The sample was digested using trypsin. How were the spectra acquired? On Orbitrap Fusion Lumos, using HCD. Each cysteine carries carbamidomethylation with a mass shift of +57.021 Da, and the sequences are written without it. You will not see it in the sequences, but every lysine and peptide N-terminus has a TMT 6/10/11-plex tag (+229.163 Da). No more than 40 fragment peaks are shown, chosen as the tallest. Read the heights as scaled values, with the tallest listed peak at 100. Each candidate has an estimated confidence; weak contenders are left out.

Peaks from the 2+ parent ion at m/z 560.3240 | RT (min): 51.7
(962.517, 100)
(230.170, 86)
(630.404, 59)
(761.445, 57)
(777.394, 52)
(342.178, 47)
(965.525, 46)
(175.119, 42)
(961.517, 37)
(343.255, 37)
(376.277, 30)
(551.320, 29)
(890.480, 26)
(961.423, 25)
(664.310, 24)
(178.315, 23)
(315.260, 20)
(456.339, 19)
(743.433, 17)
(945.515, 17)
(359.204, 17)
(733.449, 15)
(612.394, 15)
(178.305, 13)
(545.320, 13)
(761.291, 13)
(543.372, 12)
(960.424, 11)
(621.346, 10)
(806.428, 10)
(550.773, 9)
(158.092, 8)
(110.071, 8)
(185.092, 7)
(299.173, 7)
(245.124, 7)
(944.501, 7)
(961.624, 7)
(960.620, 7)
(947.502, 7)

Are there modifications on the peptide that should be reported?
No, none to report.

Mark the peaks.
m/z 175.119: y(1)+
m/z 359.204: y(3)+
m/z 664.310: y(6)+
m/z 777.394: y(7)+
m/z 343.255: b(1)+
m/z 456.339: b(2)+
m/z 543.372: b(3)+
m/z 630.404: b(4)+
m/z 761.445: b(5)+
m/z 158.092: y(1)-NH3+
m/z 245.124: y(2)-NH3+
m/z 342.178: y(3)-NH3+
m/z 612.394: b(4)-H2O+
m/z 743.433: b(5)-H2O+
m/z 315.260: a(1)+
m/z 733.449: a(5)+
m/z 551.320: p-H2O++
m/z 185.092: PS internal
m/z 230.170: whole tag

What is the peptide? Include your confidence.
LLSSMPSR
Estimated confidence: near certain, 99%

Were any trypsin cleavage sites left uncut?
There are none.

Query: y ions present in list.
y1, y3, y6 and y7.

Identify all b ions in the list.
b1, b2, b3, b4 and b5.